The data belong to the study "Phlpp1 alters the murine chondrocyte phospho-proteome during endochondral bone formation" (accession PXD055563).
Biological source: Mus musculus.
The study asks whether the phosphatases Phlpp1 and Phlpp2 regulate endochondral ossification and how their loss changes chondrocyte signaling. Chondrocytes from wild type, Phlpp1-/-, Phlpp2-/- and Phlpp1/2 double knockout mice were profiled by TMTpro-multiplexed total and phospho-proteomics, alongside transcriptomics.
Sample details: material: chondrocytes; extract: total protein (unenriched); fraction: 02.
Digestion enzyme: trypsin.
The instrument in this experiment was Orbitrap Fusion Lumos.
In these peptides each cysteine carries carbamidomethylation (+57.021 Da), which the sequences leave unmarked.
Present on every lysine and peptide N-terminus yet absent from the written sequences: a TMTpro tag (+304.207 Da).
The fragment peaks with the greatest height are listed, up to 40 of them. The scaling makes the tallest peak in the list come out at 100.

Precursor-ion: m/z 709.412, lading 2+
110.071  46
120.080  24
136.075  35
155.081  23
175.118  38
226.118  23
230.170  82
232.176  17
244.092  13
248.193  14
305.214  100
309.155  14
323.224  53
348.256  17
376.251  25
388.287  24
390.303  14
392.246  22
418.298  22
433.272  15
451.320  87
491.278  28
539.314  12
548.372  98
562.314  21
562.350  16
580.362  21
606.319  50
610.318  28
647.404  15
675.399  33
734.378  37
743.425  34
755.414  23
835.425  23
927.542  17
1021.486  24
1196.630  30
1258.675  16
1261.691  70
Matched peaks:
y1	451.32
y2	580.36
y3	743.43
y5	927.54
b1	376.25
b2	491.28
b3	562.31
b4	675.40
y2-H2O	562.35
a1	348.26
a4	647.40
imm(Y)	136.08
cleaved tag	305.21
Putative peptide: ADALYEK
How sure: 0.99
Other possibilities: none found
Intensity explained: 34% | Bonds covered: 6 of 6 | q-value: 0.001 | Source protein: Nitric oxide-associated protein 1 (Noa1, Q9JJG9) | Species: Mus musculus | Neutral mass: 1416.809 Da